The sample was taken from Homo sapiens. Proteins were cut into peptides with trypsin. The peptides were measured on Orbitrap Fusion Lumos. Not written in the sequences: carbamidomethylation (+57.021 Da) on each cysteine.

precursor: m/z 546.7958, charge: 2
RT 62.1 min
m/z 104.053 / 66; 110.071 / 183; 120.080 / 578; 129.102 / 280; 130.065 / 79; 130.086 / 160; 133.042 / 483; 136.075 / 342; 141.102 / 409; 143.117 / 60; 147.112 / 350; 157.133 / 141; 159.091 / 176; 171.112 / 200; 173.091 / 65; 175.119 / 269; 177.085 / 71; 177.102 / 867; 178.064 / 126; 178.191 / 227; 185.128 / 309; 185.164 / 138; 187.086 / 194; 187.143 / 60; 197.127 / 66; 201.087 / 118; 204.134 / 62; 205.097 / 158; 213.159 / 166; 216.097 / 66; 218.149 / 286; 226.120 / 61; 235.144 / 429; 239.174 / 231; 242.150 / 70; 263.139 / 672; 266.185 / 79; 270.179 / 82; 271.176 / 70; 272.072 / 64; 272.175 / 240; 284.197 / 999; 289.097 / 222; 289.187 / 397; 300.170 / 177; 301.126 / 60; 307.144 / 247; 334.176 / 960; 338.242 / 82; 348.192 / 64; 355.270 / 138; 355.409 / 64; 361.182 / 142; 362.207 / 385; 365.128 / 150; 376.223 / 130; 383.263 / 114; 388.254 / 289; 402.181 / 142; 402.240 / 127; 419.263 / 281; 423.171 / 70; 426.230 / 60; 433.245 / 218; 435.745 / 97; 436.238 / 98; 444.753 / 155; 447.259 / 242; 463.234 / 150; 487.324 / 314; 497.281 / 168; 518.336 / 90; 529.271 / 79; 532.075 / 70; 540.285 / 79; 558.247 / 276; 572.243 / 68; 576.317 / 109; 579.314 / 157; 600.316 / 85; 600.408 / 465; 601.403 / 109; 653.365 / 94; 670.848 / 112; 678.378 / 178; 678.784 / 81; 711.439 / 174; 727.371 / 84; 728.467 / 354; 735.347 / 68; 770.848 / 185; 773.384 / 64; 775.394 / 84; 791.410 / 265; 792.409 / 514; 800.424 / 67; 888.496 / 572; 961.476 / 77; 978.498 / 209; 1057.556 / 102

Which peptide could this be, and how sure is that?
GFCQLVVAAK
Estimated probability: 0.99

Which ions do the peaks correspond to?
{"147.11": "y1 +K", "218.15": "y2 +A", "289.19": "y3 +A", "388.25": "y4 +V", "487.32": "y5 +V", "600.41": "y6 +L", "728.47": "y7 +Q", "888.50": "y8 +C", "444.75": "y8(2+)", "205.10": "b2 +GF", "365.13": "b3 +C", "129.10": "y1-H2O", "130.09": "y1-NH3", "271.18": "y3-H2O", "711.44": "y7-NH3", "436.24": "y8-NH3(2+)", "187.09": "b2-H2O", "177.10": "a2", "242.15": "int. VAA", "270.18": "int. VVA", "383.26": "int. LVVA", "402.18": "int. CQL", "120.08": "Imm-F", "133.04": "Imm-C(cam)"}

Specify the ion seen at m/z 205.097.
m/z 205.097: b2, the first 2 residues (GF), charge 1+.

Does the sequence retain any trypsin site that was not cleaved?
No missed cleavages.

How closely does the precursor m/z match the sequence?
-2.5 ppm, based on a calculated m/z of 546.7972.

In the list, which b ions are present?
b2 and b3.